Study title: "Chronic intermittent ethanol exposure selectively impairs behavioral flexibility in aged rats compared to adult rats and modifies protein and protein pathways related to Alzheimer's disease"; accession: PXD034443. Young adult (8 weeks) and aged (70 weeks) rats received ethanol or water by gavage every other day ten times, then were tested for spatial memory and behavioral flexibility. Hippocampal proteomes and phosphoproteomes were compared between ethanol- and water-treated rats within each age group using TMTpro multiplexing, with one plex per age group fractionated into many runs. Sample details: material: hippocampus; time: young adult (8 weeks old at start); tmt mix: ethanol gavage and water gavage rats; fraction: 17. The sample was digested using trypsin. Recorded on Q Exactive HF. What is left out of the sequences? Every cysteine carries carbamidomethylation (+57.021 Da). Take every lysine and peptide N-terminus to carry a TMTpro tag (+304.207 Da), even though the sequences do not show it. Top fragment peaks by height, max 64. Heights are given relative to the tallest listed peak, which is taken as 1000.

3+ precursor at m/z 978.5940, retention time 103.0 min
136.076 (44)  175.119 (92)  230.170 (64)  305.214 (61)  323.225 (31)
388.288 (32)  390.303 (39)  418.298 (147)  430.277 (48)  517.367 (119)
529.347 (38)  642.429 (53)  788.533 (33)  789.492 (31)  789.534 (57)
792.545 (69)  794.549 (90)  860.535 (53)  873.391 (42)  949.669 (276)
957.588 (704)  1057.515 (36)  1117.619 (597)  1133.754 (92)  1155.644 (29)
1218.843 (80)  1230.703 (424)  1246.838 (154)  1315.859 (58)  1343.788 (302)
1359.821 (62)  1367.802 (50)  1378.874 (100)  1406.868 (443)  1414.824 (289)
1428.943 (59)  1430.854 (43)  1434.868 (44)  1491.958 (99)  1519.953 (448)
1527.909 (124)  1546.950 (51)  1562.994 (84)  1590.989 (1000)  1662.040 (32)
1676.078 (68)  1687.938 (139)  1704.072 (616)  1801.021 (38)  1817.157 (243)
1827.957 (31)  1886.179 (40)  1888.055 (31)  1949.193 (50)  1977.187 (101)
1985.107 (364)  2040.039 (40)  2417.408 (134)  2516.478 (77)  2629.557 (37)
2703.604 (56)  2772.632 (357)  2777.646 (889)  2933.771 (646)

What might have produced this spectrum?
#1 LVKPSLCLALLCPAFLVGVVR (prob. 0.99)

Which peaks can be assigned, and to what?
175.12 y1, 305.21 tag ion, 390.30 a1, 418.30 b1, 430.28 y4, 517.37 b2, 529.35 y5, 642.43 y6, 789.49 y7, 860.54 y8, 949.67 b3, 957.59 y9, 1117.62 y10, 1133.75 b5, 1218.84 a6, 1230.70 y11, 1246.84 b6, 1343.79 y12, 1378.87 a7, 1406.87 b7, 1414.82 y13, 1491.96 a8, 1519.95 b8, 1527.91 y14, 1562.99 a9, 1590.99 b9, 1676.08 a10, 1687.94 y15, 1704.07 b10, 1801.02 y16, 1817.16 b11, 1888.06 y17, 1949.19 a12, 1977.19 b12, 1985.11 y18, 2417.41 y19, 2516.48 y20, 2933.77 parent

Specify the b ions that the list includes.
b1, b2, b3, b5, b6, b7, b8, b9, b10, b11 and b12.